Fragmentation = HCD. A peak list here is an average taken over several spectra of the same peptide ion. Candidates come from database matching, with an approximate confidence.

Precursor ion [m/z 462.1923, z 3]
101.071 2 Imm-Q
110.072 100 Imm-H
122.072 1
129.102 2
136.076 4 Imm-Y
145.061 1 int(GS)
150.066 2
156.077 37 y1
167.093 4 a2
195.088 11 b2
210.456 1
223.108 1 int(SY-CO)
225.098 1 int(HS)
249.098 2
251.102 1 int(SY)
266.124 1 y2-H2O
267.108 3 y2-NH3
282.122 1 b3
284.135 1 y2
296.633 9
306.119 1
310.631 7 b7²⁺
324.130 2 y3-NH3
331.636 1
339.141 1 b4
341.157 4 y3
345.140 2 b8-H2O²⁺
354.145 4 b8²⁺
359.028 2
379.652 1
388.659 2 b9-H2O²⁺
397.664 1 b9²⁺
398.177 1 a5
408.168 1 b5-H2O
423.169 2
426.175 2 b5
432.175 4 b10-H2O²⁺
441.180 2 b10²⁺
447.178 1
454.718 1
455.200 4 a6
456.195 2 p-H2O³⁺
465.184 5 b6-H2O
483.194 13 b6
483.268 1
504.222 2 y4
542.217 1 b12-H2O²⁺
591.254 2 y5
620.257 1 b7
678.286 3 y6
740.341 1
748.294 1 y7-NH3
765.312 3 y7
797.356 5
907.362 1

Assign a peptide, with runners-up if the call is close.
HGSGSGHSSSYGQH, 99%